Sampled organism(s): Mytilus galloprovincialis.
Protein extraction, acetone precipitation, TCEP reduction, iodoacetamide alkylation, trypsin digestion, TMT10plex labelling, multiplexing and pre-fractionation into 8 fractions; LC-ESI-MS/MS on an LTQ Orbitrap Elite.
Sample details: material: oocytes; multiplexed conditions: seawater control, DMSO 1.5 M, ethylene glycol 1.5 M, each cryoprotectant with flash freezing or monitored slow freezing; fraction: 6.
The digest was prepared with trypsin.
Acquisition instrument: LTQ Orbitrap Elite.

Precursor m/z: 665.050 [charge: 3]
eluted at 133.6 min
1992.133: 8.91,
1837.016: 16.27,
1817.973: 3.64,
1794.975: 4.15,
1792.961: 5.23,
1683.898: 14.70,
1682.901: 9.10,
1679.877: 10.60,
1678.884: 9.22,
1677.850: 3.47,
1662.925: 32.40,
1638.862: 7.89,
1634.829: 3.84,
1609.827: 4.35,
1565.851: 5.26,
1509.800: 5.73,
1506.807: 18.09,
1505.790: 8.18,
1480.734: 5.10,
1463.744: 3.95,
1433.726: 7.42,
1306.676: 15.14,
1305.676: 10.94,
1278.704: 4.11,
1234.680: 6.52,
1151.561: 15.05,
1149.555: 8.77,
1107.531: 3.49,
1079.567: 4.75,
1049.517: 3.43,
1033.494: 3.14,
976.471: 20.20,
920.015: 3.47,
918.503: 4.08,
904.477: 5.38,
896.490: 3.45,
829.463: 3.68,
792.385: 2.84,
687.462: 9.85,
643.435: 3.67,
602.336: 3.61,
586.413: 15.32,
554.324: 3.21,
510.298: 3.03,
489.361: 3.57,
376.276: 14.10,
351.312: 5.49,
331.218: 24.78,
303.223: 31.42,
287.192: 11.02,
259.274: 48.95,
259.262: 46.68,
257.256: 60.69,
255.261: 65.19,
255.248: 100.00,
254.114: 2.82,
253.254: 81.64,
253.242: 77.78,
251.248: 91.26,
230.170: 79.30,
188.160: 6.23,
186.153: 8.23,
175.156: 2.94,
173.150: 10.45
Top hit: (tmt)-TPSSININLDTPIK(tmt) with a sodium ion in place of a proton (+21.982 Da) (unlocalised), probability 40%
Measured neutral mass: 1992.128 Da
Peak assignments: 230.170 [whole tag], 1662.925 [y13], 303.223 [a1], 331.218 [b1], 586.413 [y3], 1306.676 [b10], 376.276 [y1], 687.462 [y4], 829.463 [b6], 602.336 [b4], 489.361 [y2]